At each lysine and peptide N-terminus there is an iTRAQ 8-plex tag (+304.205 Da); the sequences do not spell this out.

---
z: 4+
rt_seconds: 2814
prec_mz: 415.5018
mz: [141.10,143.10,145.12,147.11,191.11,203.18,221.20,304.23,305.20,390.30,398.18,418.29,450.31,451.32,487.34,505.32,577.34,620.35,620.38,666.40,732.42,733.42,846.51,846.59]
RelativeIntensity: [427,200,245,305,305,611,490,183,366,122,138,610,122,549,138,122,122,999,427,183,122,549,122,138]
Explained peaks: 451.32 [y(1)]; 666.40 [y(4)]; 418.29 [b(1)]; 505.32 [b(2)]; 620.35 [b(3)]; 733.42 [b(4)]; 846.51 [b(5)]; 577.34 [y(3)-H2O]; 390.30 [a(1)]
Likeliest peptide: ISDLIFAGSK, probability 99%
Mods: only the fixed ones
Formula: C62[13C]14H127N17[15N]2O21
Mass error: -5.0 ppm
Matched intensity: 44%
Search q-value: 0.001
Protein: Chromosome partition protein Smc (smc, A0A097QW45)
Protein positions: 63-72
Taxon: Thermococcus eurythermalis

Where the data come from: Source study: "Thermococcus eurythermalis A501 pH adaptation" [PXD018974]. Source organism: Thermococcus eurythermalis. Sample details: strain: A501; material: cells; medium: Thermococcales rich medium; time: mid-exponential phase; mixed conditions: pH 4, pH 7 (control), pH 9; genome: CP008887-CP008888. Protein digestion was performed with trypsin. Note that the instrument was TripleTOF 5600.